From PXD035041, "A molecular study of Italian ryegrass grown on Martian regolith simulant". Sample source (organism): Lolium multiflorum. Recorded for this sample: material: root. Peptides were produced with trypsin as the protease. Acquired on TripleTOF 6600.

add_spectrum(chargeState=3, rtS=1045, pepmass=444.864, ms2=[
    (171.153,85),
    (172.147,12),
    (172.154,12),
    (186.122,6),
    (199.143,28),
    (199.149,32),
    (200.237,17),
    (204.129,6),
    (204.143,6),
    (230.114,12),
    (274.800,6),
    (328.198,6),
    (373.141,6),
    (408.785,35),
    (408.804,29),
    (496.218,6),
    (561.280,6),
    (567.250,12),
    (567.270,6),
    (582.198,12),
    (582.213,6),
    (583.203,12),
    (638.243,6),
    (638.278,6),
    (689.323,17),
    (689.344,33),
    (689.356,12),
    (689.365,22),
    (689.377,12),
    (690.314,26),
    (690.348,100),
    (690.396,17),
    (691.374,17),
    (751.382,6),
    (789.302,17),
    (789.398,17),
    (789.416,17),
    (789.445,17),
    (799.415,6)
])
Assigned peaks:
  496.218 y4
  567.250 y5
  638.278 y6
  751.382 y7
  582.213 b5
First choice: HDEAELAAGM(+31.99)EK [40%]; else another sequence or form [60%]